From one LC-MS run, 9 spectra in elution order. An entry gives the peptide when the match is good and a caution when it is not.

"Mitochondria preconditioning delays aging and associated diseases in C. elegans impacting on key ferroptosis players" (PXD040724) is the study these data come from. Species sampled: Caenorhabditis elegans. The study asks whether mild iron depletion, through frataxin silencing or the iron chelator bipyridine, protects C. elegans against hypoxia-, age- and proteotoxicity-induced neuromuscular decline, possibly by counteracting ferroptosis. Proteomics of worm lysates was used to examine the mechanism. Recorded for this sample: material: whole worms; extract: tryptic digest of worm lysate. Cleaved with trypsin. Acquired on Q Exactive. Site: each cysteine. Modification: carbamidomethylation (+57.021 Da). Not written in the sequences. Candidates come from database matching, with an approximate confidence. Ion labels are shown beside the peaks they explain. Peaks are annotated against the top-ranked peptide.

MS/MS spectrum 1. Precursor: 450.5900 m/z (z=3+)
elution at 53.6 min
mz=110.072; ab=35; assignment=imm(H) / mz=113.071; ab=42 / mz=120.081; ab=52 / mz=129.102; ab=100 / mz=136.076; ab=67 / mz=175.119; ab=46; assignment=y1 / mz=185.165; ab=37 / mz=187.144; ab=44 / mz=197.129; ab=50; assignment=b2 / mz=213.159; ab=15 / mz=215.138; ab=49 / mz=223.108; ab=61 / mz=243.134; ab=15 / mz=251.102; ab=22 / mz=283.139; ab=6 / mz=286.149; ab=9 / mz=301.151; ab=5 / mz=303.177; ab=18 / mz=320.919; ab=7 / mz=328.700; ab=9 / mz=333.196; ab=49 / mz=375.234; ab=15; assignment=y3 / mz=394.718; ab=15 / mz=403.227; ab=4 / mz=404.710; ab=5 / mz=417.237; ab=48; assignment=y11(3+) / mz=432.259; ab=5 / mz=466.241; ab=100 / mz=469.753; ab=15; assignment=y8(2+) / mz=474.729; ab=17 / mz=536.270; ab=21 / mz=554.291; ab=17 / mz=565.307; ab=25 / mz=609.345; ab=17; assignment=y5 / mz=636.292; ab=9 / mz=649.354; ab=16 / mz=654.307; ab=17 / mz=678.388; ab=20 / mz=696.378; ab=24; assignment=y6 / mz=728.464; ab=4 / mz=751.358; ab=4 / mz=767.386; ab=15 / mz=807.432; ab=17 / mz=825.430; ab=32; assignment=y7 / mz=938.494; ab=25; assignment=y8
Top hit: VPTIIESPHTVR isolated at M+1, 99%

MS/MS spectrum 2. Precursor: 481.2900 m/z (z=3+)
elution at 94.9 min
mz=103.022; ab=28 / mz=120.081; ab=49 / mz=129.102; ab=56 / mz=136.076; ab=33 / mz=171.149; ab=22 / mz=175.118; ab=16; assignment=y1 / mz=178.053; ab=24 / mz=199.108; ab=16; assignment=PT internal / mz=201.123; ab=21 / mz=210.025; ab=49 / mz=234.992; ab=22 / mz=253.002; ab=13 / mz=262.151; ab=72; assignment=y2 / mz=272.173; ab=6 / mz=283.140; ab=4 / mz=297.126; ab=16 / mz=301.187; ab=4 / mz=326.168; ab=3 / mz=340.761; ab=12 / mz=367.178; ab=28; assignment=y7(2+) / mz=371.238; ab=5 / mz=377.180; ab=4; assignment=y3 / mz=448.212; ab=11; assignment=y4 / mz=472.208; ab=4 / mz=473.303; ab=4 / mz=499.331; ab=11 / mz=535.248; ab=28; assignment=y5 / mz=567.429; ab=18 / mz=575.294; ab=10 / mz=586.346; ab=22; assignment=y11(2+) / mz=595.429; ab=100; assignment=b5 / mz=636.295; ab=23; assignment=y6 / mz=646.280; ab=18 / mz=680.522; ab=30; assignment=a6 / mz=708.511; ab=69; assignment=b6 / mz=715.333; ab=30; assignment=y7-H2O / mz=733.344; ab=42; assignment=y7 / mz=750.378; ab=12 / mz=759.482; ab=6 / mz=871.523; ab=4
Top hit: LRLVLLPTSADSR isolated at M+1, 99%

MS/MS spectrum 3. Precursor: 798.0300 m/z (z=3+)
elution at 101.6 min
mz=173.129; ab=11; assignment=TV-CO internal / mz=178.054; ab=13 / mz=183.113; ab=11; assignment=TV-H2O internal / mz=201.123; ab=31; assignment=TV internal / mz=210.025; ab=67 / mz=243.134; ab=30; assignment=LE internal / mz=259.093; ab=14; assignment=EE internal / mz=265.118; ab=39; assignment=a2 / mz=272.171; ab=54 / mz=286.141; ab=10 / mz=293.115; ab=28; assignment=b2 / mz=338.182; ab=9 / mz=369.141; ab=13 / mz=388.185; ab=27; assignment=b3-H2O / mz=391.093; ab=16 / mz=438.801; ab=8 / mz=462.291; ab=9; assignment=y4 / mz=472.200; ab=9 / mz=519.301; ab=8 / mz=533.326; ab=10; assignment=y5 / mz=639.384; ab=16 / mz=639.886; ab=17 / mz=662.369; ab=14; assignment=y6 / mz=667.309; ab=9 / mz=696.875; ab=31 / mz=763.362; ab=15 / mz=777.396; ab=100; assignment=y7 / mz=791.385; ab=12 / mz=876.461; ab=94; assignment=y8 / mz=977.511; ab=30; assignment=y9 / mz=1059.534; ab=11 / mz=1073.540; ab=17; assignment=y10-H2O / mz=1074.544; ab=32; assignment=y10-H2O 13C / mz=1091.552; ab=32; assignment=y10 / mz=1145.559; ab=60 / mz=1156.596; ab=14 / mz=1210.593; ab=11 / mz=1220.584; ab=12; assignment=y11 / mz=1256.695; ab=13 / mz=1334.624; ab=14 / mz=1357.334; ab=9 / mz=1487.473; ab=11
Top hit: EYLEEQYSEENTVDEATTLK isolated at M+1, 85% / another sequence or form, 15%

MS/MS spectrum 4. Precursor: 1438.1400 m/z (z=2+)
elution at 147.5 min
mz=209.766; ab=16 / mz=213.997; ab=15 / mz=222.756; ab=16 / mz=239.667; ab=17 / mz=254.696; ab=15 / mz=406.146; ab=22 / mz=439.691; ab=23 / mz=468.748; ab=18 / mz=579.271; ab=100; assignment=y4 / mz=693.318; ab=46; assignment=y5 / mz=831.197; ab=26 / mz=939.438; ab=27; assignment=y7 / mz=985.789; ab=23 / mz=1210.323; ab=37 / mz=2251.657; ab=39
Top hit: AVLSPEEEQASMYNAEGEFVNPFCR isolated at M+1, 50% / another sequence or form, 50%

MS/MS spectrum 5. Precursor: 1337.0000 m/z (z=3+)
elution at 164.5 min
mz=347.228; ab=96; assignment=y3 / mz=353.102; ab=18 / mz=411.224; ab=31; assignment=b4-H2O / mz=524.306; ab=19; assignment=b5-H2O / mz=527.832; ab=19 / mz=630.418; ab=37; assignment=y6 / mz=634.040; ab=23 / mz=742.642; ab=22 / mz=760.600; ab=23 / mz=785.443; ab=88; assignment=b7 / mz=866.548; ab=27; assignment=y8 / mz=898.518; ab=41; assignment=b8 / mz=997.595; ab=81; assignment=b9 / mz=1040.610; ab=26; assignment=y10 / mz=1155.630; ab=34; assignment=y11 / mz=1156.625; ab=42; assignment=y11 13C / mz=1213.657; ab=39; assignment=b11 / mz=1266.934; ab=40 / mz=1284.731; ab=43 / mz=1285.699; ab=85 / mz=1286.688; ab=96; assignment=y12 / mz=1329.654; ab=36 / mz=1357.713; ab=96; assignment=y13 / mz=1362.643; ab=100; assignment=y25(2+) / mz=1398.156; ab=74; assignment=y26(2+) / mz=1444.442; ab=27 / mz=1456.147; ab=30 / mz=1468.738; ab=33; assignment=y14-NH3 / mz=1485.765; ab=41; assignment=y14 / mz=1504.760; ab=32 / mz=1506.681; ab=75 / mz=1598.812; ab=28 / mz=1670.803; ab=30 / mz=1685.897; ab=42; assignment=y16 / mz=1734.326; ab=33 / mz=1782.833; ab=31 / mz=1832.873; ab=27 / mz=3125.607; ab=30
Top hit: IVESIKDLVTDAPFDCSETAMSLQAMDSSHVALVSLK isolated at M+1, 90%

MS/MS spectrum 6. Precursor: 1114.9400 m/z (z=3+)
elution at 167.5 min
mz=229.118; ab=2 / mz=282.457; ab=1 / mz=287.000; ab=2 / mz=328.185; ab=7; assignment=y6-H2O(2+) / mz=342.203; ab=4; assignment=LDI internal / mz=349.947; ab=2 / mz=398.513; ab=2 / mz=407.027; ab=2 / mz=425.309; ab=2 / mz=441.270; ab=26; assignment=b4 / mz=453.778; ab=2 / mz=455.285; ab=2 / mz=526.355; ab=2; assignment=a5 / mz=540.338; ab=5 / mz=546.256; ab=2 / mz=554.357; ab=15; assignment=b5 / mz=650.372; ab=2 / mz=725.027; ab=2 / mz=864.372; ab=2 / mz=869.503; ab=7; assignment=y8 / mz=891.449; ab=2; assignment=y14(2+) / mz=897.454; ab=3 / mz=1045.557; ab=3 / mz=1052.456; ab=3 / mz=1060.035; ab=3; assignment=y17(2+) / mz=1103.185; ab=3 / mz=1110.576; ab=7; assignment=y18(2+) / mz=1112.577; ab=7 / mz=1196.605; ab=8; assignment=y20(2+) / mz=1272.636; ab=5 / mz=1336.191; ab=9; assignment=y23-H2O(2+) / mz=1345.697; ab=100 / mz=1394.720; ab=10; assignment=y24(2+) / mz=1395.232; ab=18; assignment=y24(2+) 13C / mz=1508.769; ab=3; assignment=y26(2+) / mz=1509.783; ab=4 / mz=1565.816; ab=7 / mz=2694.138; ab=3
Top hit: LVLDIVPTVATTHVTEMRFWYPVIEQGVK isolated at M+1, 90%

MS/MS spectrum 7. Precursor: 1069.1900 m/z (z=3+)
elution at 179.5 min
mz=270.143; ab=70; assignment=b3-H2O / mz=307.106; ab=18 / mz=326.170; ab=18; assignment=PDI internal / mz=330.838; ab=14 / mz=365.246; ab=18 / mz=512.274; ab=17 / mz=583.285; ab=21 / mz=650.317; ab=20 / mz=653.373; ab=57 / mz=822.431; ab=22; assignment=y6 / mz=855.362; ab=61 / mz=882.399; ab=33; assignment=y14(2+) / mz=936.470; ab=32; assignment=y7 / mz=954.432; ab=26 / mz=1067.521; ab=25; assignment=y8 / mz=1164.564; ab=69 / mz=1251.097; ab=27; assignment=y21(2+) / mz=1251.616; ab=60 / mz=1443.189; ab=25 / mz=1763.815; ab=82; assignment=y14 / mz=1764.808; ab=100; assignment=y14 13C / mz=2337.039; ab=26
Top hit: VTSLTDSPDIVLAEPFYMSAMNPWNHLR isolated at M+1, 60% / another sequence or form, 40%

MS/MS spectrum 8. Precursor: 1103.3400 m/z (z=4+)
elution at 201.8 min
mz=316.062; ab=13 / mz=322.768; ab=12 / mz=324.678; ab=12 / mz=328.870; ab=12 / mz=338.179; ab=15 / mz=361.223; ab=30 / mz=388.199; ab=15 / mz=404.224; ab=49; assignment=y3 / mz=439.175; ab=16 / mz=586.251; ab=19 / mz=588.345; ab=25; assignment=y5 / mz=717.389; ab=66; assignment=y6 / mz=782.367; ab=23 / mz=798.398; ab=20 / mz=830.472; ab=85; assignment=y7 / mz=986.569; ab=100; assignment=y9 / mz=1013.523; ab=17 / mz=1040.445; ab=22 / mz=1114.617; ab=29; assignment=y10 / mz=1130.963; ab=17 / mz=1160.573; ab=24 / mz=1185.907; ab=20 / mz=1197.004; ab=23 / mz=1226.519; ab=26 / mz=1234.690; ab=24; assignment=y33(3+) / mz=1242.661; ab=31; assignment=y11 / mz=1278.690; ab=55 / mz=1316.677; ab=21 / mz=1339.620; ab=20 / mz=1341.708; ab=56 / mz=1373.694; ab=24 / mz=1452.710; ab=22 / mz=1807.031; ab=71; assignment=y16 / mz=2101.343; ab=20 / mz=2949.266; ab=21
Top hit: IAGFGMMDLEQVVGVHDVSNIYKVPLLLQQQGVLEAITQR isolated at M+1, 45% / IAGFGMMDLEQVVGVHDVSN(deam)IYKVPLLLQQQGVLEAITQR, 10% / another sequence or form, 45%

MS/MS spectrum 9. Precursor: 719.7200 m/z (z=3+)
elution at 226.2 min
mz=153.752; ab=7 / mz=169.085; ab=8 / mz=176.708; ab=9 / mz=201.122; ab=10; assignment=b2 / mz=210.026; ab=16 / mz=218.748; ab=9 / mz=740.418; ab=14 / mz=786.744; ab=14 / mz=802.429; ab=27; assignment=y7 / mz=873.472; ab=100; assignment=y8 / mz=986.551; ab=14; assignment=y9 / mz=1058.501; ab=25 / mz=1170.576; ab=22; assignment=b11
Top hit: ISVGIEDLDDLIADLDQALK isolated at M+1, 60% / another sequence or form, 40%